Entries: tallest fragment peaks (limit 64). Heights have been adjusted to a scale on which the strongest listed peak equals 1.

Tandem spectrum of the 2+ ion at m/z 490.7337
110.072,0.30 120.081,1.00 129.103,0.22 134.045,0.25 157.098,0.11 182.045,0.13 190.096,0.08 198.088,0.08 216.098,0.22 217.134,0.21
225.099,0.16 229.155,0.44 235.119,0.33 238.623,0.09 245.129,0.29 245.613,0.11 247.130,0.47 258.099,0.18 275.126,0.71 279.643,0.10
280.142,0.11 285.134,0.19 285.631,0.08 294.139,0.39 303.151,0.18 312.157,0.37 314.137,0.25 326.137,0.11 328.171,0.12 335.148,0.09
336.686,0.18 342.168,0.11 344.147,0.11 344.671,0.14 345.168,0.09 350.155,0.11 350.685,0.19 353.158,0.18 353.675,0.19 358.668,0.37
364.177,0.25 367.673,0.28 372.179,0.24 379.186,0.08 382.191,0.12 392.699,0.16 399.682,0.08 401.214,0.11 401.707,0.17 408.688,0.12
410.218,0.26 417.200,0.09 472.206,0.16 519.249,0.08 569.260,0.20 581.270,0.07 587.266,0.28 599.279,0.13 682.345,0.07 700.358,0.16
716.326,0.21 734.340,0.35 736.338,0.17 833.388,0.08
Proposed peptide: FPHHSQLD
Confidence: confident, 99%
Other possibilities: none
Modified residues: none
Elemental formula: C44H61N13O13
Error: +1.7 ppm
Cleavages seen: 6 of 7
From protein: ADP-ribosylhydrolase ARH1 (ADPRH, P54922)
Position in protein: 142-149
Measured neutral mass: 979.453 Da
Order not shown by the fragments: S5-Q6
Ion assignments: imm. F (120.08) | y2 (247.13) | b6-H2O++ (358.67) | b6 (734.34) | imm. H (110.07) | b2 (245.13) | PHHSQ internal (587.27) | b6++ (367.67) | y1 (134.05) | b3-H2O (364.18) | PHH internal (372.18) | a2 (217.13) | b6-H2O (716.33) | HSQ internal (353.16) | y6 (736.34) | PHHSQL internal (700.36) | y5 (599.28) | y7-NH3++ (408.69) | b3 (382.19) | y7++ (417.20) | HSQ-H2O internal (335.15) | b4 (519.25) | y7 (833.39) | y5-H2O (581.27)

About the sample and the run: The sample under study is from Homo sapiens. Fragmentation method: HCD.